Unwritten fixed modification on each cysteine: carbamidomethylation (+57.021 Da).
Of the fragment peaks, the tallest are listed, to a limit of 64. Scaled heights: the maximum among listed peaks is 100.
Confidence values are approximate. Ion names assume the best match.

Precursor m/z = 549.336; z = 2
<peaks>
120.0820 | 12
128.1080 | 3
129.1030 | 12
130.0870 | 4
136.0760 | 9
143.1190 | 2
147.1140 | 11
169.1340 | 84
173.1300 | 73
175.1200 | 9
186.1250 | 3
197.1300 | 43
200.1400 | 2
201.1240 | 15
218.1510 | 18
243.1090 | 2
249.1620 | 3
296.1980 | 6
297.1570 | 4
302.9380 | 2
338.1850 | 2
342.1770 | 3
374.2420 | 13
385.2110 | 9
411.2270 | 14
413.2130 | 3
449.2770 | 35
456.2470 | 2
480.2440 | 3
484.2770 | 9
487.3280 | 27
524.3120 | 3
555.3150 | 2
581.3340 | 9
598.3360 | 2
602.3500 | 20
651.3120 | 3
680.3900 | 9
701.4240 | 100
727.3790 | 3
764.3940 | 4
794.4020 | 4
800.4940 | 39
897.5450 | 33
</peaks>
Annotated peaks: 147.1140 y1 +K, 218.1510 y2 +A, 374.2420 y4 +GV, 487.3280 y5 +L, 602.3500 y6 +D, 701.4240 y7 +V, 800.4940 y8 +V, 897.5450 y9 +P, 449.2770 y9^2, 201.1240 b2 +SI, 129.1030 y1-H2O, 130.0870 y1-NH3, 200.1400 y2-H2O, 173.1300 a2, 169.1340 int. PV-CO, 197.1300 int. PV, 296.1980 int. PVV, 385.2110 int. VDLG, 411.2270 int. PVVD, 524.3120 int. PVVDL, 581.3340 int. PVVDLG
Candidate sequences:
1. SIPVVDLGVAK (0.99)
Modified residues: none
Formula: C50H88N12O15
Calculated mass: 1096.6492 Da
Explained intensity: 85%
Bonds covered: 8 of 10
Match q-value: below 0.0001
Observed mass: 1096.657 Da
Residues whose order the peaks leave open: S1-I2, G8-V9

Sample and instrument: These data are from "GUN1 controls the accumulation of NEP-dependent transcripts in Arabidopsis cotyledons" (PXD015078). Taxon: Arabidopsis thaliana. Soluble protein extracts from 6-day-old seedlings grown on plates with or without the plastid translation inhibitor lincomycin were analysed by DDA proteomics to find chloroplast transit peptide fragments. Wild type and gun1 mutants were compared; the runs here are wild type (Col-0) only. Recorded for this sample: strain: Col-0; genotype: wild type; material: seedlings (cotyledons); treatment: lincomycin; time: 6 days after sowing; extract: soluble protein fraction. Protease for the digest: trypsin. The mass spectrometer used for acquisition was Q Exactive.